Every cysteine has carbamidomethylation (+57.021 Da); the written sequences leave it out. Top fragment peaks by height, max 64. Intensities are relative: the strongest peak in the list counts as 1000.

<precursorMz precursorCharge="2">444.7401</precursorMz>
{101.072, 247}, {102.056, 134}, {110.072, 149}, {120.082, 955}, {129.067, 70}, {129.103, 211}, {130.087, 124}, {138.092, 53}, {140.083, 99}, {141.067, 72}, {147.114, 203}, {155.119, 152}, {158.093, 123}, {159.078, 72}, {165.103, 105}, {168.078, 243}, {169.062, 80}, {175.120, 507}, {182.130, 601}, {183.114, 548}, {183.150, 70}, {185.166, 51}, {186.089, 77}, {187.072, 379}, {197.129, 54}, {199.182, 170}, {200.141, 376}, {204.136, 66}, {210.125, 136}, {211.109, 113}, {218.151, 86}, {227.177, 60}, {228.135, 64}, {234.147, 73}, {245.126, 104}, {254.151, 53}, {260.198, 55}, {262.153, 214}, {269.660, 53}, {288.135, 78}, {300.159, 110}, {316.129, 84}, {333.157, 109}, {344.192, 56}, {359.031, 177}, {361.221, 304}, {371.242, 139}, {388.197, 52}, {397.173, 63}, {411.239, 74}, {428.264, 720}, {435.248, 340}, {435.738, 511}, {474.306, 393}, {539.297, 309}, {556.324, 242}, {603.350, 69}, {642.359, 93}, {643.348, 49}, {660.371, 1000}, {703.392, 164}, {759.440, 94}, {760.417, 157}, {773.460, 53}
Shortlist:
#1 QGFQGPVR	firm, 99%
Molecular formula: C39H61N13O11
Error: +4.8 ppm
Matched intensity: 39%
Bond coverage: 6 of 7
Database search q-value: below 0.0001
Species: Candida albicans
Fragment annotation: a1 at 101.072, imm(F) at 120.082, a2 at 158.093, b2-18 at 168.078, b2-17 at 169.062, y1 at 175.120, b2 at 186.089, int. GPV at 254.151, b3-17 at 316.129, b3 at 333.157, y3 at 371.242, y4-17 at 411.239, y4 at 428.264, parent-18^2 at 435.738, y5-17 at 539.297, y5 at 556.324, y6 at 703.392, y7 at 760.417
Probable second peptide in the scan: QVGELVSR [z=2] - b2 at 228.135, y2 at 262.153, y3 at 361.221, y4 at 474.306, y5 at 603.350, y6 at 660.371, y7 at 759.440

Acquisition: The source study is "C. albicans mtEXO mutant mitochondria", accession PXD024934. The sample was sourced from Candida albicans. Conditions of this sample: material: isolated mitochondria; extract: FASP trypsin digest. Protease: trypsin. Fragmentation: HCD; instrument: LTQ Orbitrap Elite.